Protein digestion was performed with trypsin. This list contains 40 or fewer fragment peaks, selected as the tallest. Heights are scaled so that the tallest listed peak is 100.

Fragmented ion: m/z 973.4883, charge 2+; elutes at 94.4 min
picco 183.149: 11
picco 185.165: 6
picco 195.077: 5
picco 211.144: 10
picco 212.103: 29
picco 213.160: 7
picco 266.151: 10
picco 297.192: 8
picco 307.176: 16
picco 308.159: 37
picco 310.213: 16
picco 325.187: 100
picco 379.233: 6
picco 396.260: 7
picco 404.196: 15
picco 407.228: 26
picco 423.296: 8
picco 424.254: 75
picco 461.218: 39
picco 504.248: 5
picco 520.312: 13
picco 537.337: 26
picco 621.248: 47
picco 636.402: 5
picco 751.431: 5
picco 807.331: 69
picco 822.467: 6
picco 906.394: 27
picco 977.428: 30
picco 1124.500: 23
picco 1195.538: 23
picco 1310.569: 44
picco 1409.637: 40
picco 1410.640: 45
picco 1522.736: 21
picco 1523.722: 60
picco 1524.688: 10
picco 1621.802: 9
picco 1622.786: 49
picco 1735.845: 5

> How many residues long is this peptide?
The peptide is 17 residues long.

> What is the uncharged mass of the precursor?
1944.962 Da, i.e. (m/z − 1.00728) × 2.

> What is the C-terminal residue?
It is lysine (K).

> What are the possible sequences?
1. NPIVIVDAFAVWC(+57.02)GPC(+57.02)K (near certain)

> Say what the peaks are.
404.196 is y3 +PC(+57.02)K; 461.218 is y4 +G; 621.248 is y5 +C(+57.02); 807.331 is y6 +W; 906.394 is y7 +V; 977.428 is y8 +A; 1124.500 is y9 +F; 1195.538 is y10 +A; 1310.569 is y11 +D; 1409.637 is y12 +V; 1522.736 is y13 +I; 1621.802 is y14 +V; 212.103 is b2 +NP; 325.187 is b3 +I; 424.254 is b4 +V; 537.337 is b5 +I; 636.402 is b6 +V; 751.431 is b7 +D; 822.467 is b8 +A; 195.077 is b2-NH3; 307.176 is b3-H2O; 308.159 is b3-NH3; 407.228 is b4-NH3; 520.312 is b5-NH3; 1622.786 is b15-NH3; 297.192 is a3; 396.260 is a4; 183.149 is internal-PI-CO; 185.165 is internal-IV-CO; 211.144 is internal-PI; 213.160 is internal-IV; 310.213 is internal-PIV; 423.296 is internal-PIVI; 1410.640 is y12 isotope

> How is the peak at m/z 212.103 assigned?
m/z 212.103: b2, the first 2 residues (NP), charge 1+.

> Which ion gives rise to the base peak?
Assignment for m/z 325.187: b3, i.e. the first 3 residues (NPI), charge 1+.

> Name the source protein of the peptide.
Thioredoxin domain-containing protein (SMACR_04684, A0A8S8ZNI7), residues 56 to 72.

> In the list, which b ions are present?
b2, b3, b4, b5, b6, b7 and b8.